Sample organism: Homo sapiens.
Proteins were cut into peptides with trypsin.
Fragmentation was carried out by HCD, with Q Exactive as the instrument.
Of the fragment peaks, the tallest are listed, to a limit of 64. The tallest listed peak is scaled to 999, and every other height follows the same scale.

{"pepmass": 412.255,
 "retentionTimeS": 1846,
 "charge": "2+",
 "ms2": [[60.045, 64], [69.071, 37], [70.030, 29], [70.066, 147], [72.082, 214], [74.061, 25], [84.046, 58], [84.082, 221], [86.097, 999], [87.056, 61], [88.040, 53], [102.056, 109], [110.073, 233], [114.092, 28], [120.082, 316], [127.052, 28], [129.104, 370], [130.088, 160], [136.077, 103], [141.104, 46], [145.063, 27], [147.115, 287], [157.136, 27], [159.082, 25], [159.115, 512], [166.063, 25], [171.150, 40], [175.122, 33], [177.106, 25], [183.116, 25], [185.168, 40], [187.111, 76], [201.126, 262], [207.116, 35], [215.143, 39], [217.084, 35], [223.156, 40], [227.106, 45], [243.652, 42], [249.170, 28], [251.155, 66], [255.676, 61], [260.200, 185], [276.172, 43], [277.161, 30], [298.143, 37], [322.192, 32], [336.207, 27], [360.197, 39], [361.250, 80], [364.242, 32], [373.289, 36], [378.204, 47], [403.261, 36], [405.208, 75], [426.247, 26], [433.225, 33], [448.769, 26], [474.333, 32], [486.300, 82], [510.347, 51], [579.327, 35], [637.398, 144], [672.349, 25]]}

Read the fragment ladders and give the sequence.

The 2+ precursor ion, m/z 412.255, has neutral mass 822.495 Da.

The y series is read from the C-terminus and starts from water plus a proton (19.018):
y1 147.115: +128.097 = K
y2 260.200: +113.085 = L/I
y3 361.250: +101.050 = T
y4 474.333: +113.083 = L/I
y5 637.398: +163.065 = Y
From the end of the y ladder to the whole peptide (MH+): 186.10 = perhaps S + V (order unknown)

Combined: <186.10>YLTLK. These steps give only the mass of each gap. L = Leu or Ile.

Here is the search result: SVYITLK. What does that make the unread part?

186.10 = SV (calculated 186.100)
Whole peptide: calculated 822.485 Da, measured 822.495.

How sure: 0.99
Marked peaks: 86.097: imm. L/I, 159.115: a2, 129.104: y1-H2O, 147.115: y1, 84.082: imm. K-NH3, 72.082: imm. V, 260.200: y2, 130.088: y1-NH3, 637.398: y5, 136.077: imm. Y, 361.250: y3, 187.111: b2, 60.045: a1, 378.204: internal YIT, 215.143: internal IT, 360.197: internal YIT-H2O, 474.333: y4, 277.161: internal YI, 74.061: imm. T